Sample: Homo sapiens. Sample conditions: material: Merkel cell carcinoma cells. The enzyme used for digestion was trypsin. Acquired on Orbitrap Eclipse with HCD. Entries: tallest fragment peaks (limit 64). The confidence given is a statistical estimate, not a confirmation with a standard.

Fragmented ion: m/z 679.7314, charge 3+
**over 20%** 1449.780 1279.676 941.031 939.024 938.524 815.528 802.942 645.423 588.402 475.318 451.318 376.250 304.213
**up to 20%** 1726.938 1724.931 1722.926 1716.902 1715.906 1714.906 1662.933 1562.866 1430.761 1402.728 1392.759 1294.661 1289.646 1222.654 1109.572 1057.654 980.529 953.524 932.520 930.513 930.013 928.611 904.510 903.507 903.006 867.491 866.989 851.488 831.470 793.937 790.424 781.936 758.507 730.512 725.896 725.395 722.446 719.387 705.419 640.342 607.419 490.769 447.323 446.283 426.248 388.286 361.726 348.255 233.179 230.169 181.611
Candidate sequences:
#1 (tmtpro)-AVIGIGIEEEDRK(tmtpro) 99%
Elemental formula: C77[13C]14H155N19[15N]4O28
Theoretical neutral mass: 2036.1763 Da
Precursor error: -1.9 ppm
Matched intensity: 51%
Bond coverage: 12 of 12
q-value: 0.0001
Source protein: Pre-mRNA-processing factor 6 (PRPF6, O94906)
Protein positions: 528-540
Measured neutral mass: 2036.172 Da
Order not fixed by the main ion series: none
Interpreted peaks:
451.32 y1
607.42 y2
304.21 y2++
722.45 y3
361.73 y3++
851.49 y4
426.25 y4++
980.53 y5
490.77 y5++
1109.57 y6
1222.65 y7
1279.68 y8
640.34 y8++
1392.76 y9
1449.78 y10
725.40 y10++
1562.87 y11
781.94 y11++
831.47 y12++
376.25 b1
475.32 b2
588.40 b3
645.42 b4
758.51 b5
815.53 b6
928.61 b7
1057.65 b8
1430.76 b11
793.94 b12++
705.42 y3-NH3
348.26 a1
447.32 a2
730.51 a5
725.90 y10++ iso1